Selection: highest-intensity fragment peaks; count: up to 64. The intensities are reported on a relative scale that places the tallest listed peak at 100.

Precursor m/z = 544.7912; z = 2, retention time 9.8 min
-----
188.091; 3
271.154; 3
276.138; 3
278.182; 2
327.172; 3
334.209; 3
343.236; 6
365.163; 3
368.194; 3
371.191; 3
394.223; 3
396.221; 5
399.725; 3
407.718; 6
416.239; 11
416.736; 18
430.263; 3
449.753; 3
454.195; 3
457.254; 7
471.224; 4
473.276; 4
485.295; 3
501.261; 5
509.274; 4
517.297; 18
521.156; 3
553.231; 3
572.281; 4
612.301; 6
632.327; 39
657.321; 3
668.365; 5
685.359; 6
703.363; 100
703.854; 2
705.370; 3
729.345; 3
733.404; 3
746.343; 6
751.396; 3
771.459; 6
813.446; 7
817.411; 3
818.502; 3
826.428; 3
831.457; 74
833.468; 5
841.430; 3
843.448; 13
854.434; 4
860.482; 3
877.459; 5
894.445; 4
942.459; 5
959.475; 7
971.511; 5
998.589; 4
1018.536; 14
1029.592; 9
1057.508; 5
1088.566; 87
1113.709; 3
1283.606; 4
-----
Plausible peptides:
1) AWKADSSPVK (confidence 99%)
Error: +1.5 ppm
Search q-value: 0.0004
Neutral mass: 1087.568 Da
Stretches of unproven order: P8-V9
Marked peaks: 343.236 -> y3 | 365.163 -> b7-NH3++ | 371.191 -> internal SSPV | 407.718 -> y8-NH3++ | 416.239 -> y8++ | 430.263 -> y4 | 457.254 -> b4 | 509.274 -> y9++ | 517.297 -> y5 | 572.281 -> b5 | 632.327 -> y6 | 685.359 -> y7-H2O | 703.363 -> y7 | 746.343 -> b7 | 813.446 -> y8-H2O | 831.457 -> y8 | 942.459 -> b9 | 1088.566 -> parent

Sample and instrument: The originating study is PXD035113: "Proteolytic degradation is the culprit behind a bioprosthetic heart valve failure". Origin (species): Homo sapiens. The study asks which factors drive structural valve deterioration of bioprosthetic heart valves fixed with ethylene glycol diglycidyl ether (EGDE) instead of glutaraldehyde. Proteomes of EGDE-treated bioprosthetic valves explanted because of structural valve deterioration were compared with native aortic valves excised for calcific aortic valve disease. Enzyme: trypsin. Instrument used: maXis.